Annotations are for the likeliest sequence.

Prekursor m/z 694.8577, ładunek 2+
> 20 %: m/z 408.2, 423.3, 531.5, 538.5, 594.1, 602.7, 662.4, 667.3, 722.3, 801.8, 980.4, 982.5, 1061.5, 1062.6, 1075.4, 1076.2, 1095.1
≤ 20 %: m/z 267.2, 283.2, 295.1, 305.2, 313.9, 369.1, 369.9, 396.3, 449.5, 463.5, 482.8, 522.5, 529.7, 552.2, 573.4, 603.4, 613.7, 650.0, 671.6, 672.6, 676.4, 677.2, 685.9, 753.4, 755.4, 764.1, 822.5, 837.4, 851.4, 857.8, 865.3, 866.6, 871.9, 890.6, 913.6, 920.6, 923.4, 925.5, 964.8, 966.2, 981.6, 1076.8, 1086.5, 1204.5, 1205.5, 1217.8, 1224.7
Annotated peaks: 423.3: y3 +TM[Oxidation]R | 552.2: y4 +E | 722.3: y6 +GL | 851.4: y7 +E | 482.8: y8++ +L | 1061.5: y9 +P | 531.5: y9++ | 1204.5: y10 +E[Methyl] | 602.7: y10++ | 538.5: b5 | 667.3: b6 +E | 837.4: b8 +GL | 305.2: y2-NH3 | 685.9: prec-H2O++ | 1062.6: y9 iso1
Best match: ALE[Methyl]PLEGLETM[Oxidation]R
Estimated confidence: 80%
Alternatives: ALEPLE[Methyl]GLETM[Oxidation]R, 5%
Protein: DNA-3-methyladenine glycosylase (MPG, P29372) | Protein's organism: Homo sapiens | Observed mass: 1387.701 Da

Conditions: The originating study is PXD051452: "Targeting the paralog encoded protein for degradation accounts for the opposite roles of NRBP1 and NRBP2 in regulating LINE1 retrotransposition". The specimen is from Homo sapiens. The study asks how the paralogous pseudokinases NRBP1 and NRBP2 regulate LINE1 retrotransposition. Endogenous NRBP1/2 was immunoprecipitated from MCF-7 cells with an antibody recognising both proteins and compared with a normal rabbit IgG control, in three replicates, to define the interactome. CHAPS lysis, anti-NRBP1/2 or IgG immunoprecipitation on Protein G Dynabeads, 4–12% Bis-Tris gel, in-gel trypsin digestion; nanoLC C18 on LTQ Orbitrap XL (TOP5) or Orbitrap Elite (TOP25), data-dependent acquisition. Sample conditions: strain: MCF-7; material: cells; extract: immunoprecipitate, in-gel trypsin digest. Proteins were digested with trypsin. Fragment m/z values are accurate only to about 0.5.